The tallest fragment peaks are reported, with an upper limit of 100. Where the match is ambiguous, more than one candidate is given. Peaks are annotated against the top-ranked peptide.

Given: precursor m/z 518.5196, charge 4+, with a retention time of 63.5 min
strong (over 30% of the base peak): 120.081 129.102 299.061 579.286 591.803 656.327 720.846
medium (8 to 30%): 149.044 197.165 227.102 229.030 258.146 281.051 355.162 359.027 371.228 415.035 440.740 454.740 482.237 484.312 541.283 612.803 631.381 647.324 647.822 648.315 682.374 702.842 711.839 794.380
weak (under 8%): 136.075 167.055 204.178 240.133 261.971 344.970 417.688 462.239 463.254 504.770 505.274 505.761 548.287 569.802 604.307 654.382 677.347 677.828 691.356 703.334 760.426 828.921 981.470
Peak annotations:
  482.237 y4
  579.286 y5
  505.761 y8++
  541.283 y9++
  591.803 y10++
  656.327 y11++
  720.846 y12++
  794.380 y13++
  258.146 b2
  371.228 b3
  484.312 b4
  631.381 b5
  760.426 b6
  647.324 y11-H2O++
  711.839 y12-H2O++
  240.133 b2-H2O
  120.081 F immonium
  136.075 Y immonium
  647.822 y11-H2O++ isotope
Suggested sequence: KELIFEETARFQPGYRS (0.99)
Elemental formula: C94H143N25O28
Calculated monoisotopic mass: 2070.0534 Da
Bond coverage: 10 of 16
Source protein: Mitogen-activated protein kinase 1 (MAPK1, P28482)
Residues: 344-360
Protein's organism: Homo sapiens
Order taken from the database: K1-E2, R10-Q12, G14-S17

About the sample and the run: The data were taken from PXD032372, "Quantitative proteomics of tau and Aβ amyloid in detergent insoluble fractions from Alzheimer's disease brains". Biological source: Homo sapiens. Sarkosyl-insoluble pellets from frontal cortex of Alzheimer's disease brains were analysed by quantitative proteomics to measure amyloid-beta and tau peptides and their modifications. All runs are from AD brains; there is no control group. The sample: material: frontal cortex; clinical group: Alzheimer's disease. Proteins were cut into peptides with Lys-N. MS2 spectra: HCD, acquired on Orbitrap Eclipse.